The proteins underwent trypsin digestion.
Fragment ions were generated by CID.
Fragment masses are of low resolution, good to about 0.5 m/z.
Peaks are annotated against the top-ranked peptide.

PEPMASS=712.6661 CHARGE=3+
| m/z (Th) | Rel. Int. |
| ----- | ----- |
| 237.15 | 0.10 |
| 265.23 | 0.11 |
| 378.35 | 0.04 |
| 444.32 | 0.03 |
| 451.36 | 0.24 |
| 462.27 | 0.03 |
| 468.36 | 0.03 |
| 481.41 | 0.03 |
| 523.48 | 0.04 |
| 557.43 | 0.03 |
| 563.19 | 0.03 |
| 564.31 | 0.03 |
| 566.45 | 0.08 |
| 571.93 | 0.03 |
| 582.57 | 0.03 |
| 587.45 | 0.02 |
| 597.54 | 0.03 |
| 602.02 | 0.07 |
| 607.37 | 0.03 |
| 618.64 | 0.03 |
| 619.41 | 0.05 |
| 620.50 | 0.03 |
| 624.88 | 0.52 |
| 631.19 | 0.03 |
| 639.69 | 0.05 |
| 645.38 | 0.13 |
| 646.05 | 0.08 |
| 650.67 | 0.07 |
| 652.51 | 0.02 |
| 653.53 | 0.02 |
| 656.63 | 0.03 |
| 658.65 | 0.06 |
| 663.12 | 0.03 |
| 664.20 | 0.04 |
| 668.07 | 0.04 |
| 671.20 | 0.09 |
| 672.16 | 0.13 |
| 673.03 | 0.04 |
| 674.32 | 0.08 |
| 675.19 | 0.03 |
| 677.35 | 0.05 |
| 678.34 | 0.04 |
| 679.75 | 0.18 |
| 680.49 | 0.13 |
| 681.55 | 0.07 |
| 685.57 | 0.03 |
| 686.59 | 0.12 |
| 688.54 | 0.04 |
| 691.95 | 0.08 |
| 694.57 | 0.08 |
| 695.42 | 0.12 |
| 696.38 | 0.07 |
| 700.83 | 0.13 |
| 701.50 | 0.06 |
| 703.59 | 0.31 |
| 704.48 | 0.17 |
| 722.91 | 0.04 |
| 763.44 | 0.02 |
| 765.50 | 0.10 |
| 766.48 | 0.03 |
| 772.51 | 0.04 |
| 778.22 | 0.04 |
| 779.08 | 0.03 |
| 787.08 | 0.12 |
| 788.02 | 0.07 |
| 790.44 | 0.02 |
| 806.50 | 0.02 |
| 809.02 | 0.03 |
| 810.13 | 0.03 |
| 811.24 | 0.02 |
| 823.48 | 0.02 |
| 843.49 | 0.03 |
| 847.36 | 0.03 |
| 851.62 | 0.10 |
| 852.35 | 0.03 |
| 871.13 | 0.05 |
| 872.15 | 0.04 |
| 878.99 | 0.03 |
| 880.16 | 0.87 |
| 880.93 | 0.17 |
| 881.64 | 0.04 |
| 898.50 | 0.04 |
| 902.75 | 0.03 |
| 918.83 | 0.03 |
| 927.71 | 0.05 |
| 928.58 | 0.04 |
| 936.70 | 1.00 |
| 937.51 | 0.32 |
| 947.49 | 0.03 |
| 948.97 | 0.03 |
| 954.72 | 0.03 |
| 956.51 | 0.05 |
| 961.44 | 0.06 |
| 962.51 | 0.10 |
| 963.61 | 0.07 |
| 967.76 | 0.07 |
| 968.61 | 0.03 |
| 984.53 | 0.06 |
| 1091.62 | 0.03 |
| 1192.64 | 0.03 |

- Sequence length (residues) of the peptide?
  Residues: 19.

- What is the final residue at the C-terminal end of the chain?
  Arginine, R.

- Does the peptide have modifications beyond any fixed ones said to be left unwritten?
  Modifications to report: none.

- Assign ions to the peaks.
  y7 = 765.50; y10++ +HTQ = 566.45; y14++ = 787.08; y15++ +E = 851.62; y16++ +G = 880.16; y17++ +L = 936.70; y17+++ = 624.88; b2 +TY = 265.23; b3 +L = 378.35; b12++ = 686.59; a2 = 237.15; y7 isotope = 766.48

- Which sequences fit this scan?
    TYLGEQEIAHTQSDSTAER: 99%

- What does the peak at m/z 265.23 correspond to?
  m/z 265.23 is due to b2, that is, the first 2 residues (TY), charge 1+.

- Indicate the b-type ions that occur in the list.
  b2, b3 and b12.